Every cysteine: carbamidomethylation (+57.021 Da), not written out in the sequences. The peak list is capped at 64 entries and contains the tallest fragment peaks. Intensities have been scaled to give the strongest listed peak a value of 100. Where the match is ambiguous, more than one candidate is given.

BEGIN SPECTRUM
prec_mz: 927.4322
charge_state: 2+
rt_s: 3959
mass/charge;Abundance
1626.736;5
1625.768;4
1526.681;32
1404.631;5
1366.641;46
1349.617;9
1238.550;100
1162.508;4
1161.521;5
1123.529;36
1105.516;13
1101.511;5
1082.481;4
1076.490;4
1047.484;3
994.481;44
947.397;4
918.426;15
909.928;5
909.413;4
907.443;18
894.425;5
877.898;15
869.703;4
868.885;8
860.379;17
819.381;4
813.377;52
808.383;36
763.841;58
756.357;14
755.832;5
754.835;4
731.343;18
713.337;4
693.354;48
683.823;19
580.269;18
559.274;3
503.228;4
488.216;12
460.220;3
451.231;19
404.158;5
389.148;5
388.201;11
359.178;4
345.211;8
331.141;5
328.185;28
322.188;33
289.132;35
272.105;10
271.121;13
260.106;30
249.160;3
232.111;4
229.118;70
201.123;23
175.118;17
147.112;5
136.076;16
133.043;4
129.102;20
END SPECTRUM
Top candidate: VEVCKDESVDLEEFR
Assignment confidence: confident, 99%
Formula: C78H124N20O30S | Theoretical neutral mass: 1852.8513 Da | Cleavages seen: 14 of 14 | Protein: Microprocessor complex subunit DGCR8 (DGCR8, Q8WYQ5) | Location: 427-441 | Order not fixed by the main ion series: none
Identified fragments: y1 175.118 | y2 322.188 | y3 451.231 | y4 580.269 | y5 693.354 | y6 808.383 | y7 907.443 | y8 994.481 | y9 1123.529 | y10 1238.550 | y11 1366.641 | y11++ 683.823 | y12 1526.681 | y12++ 763.841 | y13 1625.768 | y13++ 813.377 | y14++ 877.898 | b2 229.118 | b3 328.185 | b4 488.216 | b6 731.343 | b7 860.379 | b8 947.397 | b10 1161.521 | y9-H2O 1105.516 | y11-NH3 1349.617 | y12-H2O++ 754.835 | y14-H2O++ 868.885 | b6-H2O 713.337 | a2 201.123 | a4 460.220 | precursor-H2O++ 918.426 | int. VC-CO 232.111 | int. VC 260.106 | int. CK 289.132 | int. VCK 388.201 | int. EVC 389.148 | int. CKD 404.158 | int. VCKD 503.228 | imm. C(cam) 133.043

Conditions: In terms of species, the sample is from Homo sapiens. Sample conditions: strain: K562; treatment: none (nuclear proteome); extract: nuclear extract, FASP digest; method: label-free, SAX fractionation; fraction: SAX pH 3. Digestion: trypsin. Fragmentation was done with HCD.